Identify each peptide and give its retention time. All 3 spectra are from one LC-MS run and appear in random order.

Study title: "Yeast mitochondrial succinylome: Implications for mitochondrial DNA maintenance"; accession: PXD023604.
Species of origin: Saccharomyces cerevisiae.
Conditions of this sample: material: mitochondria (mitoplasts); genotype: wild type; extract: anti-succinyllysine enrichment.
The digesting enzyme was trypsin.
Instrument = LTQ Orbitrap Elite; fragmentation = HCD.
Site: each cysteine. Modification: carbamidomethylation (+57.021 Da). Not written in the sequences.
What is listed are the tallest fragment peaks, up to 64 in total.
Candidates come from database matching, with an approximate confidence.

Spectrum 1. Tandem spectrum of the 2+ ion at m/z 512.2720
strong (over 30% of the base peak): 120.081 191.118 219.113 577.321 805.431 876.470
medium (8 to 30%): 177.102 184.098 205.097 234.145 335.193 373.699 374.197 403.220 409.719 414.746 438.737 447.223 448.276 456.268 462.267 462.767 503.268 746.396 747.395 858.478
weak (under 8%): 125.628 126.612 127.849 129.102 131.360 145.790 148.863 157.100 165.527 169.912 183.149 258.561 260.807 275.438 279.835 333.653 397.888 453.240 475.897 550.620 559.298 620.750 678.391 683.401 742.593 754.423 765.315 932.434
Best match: FAK(+100.02)ELTSK (almost certain)
Assignments: y6 (805.431); y7 (876.470); F immonium (120.081); a2 (191.118); y5 (577.321); b2 (219.113); b3 (447.223); y7(2+) (438.737); y3 (335.193); y2 (234.145); prec-H2O(2+) (503.268); y6(2+) (403.220); y4 (448.276); y1-H2O (129.102)
RT (min): 72.4

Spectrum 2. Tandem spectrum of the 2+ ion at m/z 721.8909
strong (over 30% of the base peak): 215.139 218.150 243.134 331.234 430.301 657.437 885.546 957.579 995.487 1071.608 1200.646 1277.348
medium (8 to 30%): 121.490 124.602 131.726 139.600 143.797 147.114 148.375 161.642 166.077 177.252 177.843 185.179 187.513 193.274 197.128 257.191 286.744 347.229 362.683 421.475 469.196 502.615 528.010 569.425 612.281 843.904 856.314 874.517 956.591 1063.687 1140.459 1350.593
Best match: ELEDAK(+100.02)NIVIAK (almost certain)
Assignments: y9 (1071.608); y2 (218.150); y6 (657.437); a2 (215.139); y10 (1200.646); y3 (331.234); y7 (885.546); y4 (430.301); b8-H2O (995.487); b2 (243.134); y1 (147.114); y8 (956.591); b4-H2O (469.196)
RT (min): 106.6

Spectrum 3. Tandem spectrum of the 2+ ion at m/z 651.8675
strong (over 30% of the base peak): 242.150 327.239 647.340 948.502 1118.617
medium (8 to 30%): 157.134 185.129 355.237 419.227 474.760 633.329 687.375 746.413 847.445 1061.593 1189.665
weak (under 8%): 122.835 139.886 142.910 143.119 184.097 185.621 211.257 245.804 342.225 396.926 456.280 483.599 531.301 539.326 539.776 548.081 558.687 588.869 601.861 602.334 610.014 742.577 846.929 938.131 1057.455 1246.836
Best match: LAGITTVK(+100.02)GGTGK (highly likely)
Assignments: y9 (948.502); b3 (242.150); a4 (327.239); y11 (1118.617); y6 (647.340); y8 (847.445); b2 (185.129); a2 (157.134); b4 (355.237); y7 (746.413); y9(2+) (474.760); y12 (1189.665); y5 (419.227); y10 (1061.593); b5 (456.280); y10(2+) (531.301); b6-H2O (539.326)
RT (min): 84.8